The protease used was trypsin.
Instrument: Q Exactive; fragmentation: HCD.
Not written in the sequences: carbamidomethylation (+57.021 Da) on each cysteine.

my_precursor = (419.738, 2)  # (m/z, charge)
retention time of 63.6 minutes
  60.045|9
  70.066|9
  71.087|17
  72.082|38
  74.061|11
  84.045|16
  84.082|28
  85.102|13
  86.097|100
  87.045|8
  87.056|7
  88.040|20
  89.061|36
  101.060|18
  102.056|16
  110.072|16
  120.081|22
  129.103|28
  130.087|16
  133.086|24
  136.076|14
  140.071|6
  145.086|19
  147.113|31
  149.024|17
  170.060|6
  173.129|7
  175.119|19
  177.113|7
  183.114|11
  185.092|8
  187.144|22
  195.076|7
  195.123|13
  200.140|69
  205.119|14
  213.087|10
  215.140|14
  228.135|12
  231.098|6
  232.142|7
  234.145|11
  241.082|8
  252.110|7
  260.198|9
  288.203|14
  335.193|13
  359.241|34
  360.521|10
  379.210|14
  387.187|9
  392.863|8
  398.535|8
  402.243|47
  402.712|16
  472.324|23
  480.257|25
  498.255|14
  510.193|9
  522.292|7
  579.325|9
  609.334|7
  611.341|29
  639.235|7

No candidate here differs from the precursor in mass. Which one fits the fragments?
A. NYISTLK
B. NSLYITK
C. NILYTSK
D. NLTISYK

C. Series b and y, matched ions: 2 for A, 1 for B, 6 for C and 3 for D.

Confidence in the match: 0.98
Identified fragments: imm S 60.045, imm T 74.061, imm K-NH3 84.082, imm L/I 86.097, a1 87.056, y1-H2O 129.103, y1-NH3 130.087, imm Y 136.076, y1 147.113, a2 200.140, b2 228.135, y2 234.145, y3 335.193, y4 498.255, y5 611.341